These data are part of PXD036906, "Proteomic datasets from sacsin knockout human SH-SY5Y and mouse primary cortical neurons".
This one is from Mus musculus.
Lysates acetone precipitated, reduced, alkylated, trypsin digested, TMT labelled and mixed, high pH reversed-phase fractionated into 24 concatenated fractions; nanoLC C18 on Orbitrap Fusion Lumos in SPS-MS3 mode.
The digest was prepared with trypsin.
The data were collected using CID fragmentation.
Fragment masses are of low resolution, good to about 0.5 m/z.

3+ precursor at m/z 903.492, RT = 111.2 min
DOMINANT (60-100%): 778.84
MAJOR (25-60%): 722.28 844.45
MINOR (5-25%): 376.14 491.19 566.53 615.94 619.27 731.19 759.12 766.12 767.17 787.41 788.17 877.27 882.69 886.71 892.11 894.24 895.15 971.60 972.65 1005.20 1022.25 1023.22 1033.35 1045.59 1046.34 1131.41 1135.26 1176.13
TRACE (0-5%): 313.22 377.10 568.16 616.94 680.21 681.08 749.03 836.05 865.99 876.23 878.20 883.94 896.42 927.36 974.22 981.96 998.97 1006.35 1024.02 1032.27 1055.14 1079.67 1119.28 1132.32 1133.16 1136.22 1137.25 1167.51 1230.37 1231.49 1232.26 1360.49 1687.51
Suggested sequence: [TMT6plex]-TMQDITLVVETLLQQM[Oxidation]QDK[TMT6plex] (very strong, 99%)
Modifications: a TMT 6/10/11-plex tag on the N-terminus, oxidation on M16 and a TMT 6/10/11-plex tag on K19
Chemical formula: C111[13C]8H204N26[15N]2O38S2
Matched intensity: 67%
Bond coverage: 11 of 18
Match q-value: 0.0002
Source protein: Heat shock factor-binding protein 1 (Hsbp1, Q9CQZ1)
Protein's organism: Mus musculus
Stretches of unproven order: T1-L7, T11-L12
Ions assigned: y1 (376.14); y2 (491.19); y3 (619.27); y4 (766.12); y5 (894.24); y6 (1022.25); y7 (1135.26); y7^2+ (568.16); b7 (1032.27); b8 (1131.41); b8^2+ (566.53); b9^2+ (615.94); b10^2+ (680.21); b12^2+ (787.41); b13^2+ (844.45); b16^2+ (1045.59); y5-18 (876.23); y5-17 (877.27); y6-17 (1005.20); b11-18^2+ or b11-17^2+ (722.28); b12-18^2+ or b12-17^2+ (778.84); y13-18^2+ or y13-17^2+ (886.71); y5-17 13C (878.20); y5 13C (895.15); y6-17 13C (1006.35); y6 13C (1023.22); b8 13C (1132.32); y7 13C (1136.22)